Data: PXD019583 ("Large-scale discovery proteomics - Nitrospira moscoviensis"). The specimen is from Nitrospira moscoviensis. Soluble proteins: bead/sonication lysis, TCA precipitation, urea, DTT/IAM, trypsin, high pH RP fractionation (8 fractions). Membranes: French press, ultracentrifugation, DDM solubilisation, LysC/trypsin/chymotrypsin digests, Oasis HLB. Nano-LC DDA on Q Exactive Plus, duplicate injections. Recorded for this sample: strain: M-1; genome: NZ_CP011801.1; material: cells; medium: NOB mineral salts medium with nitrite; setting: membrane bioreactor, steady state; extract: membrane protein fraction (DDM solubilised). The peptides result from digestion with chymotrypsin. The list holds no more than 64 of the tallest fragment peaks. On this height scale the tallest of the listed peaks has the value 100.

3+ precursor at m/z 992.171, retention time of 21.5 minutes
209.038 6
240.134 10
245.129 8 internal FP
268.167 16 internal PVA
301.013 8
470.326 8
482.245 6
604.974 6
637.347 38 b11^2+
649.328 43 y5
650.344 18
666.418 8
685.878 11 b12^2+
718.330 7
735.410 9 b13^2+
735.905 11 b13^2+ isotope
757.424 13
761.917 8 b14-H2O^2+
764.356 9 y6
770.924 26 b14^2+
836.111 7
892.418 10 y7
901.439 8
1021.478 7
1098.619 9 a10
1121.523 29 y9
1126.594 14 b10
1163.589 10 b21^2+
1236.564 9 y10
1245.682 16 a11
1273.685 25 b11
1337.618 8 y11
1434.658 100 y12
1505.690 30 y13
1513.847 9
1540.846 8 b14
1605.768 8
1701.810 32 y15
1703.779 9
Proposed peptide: GGKIRHKEGYFPVAPTDTQQDIRTEM
Confidence: 90%
Theoretical neutral mass: 2973.4767 Da
Backbone bonds with an ion: 11 of 25
Protein's organism: Nitrospira moscoviensis
Precursor neutral mass: 2973.491 Da
Specificity: one end was not made by the enzyme
Order not fixed by the main ion series: G1-Y10, T18-Q19, I22-M26